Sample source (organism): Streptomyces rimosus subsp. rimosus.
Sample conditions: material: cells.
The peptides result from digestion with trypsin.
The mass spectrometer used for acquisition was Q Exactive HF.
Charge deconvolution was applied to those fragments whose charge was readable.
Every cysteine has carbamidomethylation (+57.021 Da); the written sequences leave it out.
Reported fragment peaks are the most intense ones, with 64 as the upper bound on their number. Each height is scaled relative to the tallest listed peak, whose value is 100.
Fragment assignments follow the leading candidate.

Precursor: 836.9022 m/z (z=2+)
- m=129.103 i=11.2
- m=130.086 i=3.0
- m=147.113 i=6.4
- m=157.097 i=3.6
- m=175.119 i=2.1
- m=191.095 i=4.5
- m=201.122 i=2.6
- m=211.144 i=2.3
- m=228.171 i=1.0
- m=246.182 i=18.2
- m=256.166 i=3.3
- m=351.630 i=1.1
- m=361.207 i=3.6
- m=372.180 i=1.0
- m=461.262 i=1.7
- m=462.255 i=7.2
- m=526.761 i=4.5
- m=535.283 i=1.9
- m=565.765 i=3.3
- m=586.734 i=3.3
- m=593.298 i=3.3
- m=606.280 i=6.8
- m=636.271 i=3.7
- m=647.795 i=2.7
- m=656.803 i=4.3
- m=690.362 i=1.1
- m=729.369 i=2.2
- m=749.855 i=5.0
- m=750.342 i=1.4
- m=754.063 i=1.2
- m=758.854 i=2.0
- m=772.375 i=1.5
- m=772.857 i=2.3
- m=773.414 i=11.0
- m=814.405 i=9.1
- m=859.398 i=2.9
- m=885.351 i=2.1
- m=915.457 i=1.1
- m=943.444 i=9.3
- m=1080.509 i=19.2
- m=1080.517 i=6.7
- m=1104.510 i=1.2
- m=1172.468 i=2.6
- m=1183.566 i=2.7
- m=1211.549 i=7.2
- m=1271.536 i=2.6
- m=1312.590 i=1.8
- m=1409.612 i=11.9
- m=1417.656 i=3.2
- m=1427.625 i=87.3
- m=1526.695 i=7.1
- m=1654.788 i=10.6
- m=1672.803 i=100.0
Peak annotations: a2+ (129.103), y1-NH3+ (130.086), y1+ (147.113), b2+ (157.097), int. VT (201.122), a3+ (228.171), y2+ (246.182), b3+ (256.166), y3+ (361.207), y4+ (462.255), y9++ (565.765), y5+ (593.298), b11++ (606.280), b12-H2O++ (647.795), b12++ (656.803), y13-H2O++ (749.855), y13-NH3++ (750.342), y13++ (758.854), b8+ (814.405), y7+ (859.398), a9+ (915.457), b9+ (943.444), b10+ (1080.509), b11+ (1211.549), b12+ (1312.590), b13-H2O+ (1409.612), y12+ (1417.656), b13+ (1427.625), b14+ (1526.695), parent+ (1672.803)
Peptide call: GVVTADRDEHMTDVK (prob. 99%)
Elemental formula: C68H113N21O26S
Calculated monoisotopic mass: 1671.7886 Da
Error: +0.7 ppm
Bond coverage: 10 of 14
Source protein: NAD-dependent malic enzyme (SRIMR7_13035, A0ABY3YYS3)
Taxon: Streptomyces rimosus
Neutral mass: 1671.790 Da